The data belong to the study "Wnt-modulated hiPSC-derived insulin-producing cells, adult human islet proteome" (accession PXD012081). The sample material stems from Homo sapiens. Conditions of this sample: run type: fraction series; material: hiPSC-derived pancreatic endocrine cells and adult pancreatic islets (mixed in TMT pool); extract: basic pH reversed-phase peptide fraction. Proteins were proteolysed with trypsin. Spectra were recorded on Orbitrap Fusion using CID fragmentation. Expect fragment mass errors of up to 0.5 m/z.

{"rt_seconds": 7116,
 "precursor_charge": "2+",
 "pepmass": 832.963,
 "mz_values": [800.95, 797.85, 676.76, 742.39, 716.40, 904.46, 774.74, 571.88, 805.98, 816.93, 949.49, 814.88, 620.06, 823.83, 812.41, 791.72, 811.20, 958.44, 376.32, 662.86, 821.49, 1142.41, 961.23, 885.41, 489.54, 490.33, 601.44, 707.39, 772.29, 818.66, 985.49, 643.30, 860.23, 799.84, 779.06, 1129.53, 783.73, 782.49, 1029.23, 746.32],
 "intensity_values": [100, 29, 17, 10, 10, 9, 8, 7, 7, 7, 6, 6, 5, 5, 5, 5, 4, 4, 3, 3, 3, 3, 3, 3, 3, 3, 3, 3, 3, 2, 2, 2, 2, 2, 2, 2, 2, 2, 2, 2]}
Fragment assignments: 716.40 b4, 949.49 y6, 958.44 b6, 376.32 y1, 489.54 y2, 601.44 b3, 707.39 y4
Putative peptide: (tmt)-ELEDLEAM(ox)IK(tmt) - strong, 90%
PTMs: a TMT 6/10/11-plex tag on the N-terminus, oxidation on M8 and a TMT 6/10/11-plex tag on K10
Theoretical neutral mass: 1663.9108 Da
Intensity explained: 11%
Backbone bonds with an ion: 5 of 9
Precursor neutral mass: 1663.911 Da